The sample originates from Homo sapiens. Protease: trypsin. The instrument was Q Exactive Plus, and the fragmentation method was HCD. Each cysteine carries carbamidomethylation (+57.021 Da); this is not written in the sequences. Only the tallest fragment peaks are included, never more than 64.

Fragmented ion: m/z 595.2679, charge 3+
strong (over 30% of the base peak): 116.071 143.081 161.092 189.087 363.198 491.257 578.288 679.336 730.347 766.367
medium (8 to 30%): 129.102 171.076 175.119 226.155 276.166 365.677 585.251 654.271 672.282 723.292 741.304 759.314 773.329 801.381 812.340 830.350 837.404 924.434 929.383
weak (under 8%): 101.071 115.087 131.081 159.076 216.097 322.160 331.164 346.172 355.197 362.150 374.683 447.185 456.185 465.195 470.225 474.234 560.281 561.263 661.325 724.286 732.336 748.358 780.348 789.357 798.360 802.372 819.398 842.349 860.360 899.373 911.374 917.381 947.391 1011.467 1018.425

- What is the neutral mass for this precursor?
  Neutral mass: 1782.782 Da; formula: (m/z − 1.00728) × 3.

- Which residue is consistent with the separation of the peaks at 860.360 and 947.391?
  Delta = 87.031; match: serine (S) (residue mass 87.032).

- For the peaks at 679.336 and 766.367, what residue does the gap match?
  A difference of 87.031 is observed; it matches serine (S), residue mass 87.032.

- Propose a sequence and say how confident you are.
  STPKEDDSSASTSQSTR
Confidence: very strong, 99%

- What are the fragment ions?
  101.071	immonium Q
131.081	int(SA-CO)
159.076	int(SA)
161.092	a2
171.076	b2-H2O
175.119	y1
189.087	b2
216.097	int(SQ)
226.155	int(PK)
276.166	y2
331.164	y6-H2O^2
346.172	y3-NH3
355.197	int(PKE)
363.198	y3
374.683	y7-H2O^2
465.195	b9-H2O^2
470.225	int(PKED)
474.234	y4-NH3
491.257	y4
560.281	y5-H2O
561.263	y5-NH3
578.288	y5
585.251	int(PKEDD)
661.325	y6-H2O
672.282	int(PKEDDS)
679.336	y6
748.358	y7-H2O
766.367	y7
773.329	b7
789.357	y15-H2O^2
798.360	y15^2
819.398	y8-H2O
837.404	y8
842.349	b8-H2O
860.360	b8
924.434	y9
929.383	b9-H2O
947.391	b9
1011.467	y10
1018.425	b10

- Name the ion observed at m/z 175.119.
  The peak at m/z 175.119 is assigned to y1, which represents the last residue (R), charge 1+.

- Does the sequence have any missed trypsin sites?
  No cut occurred after K4, so the count is 1.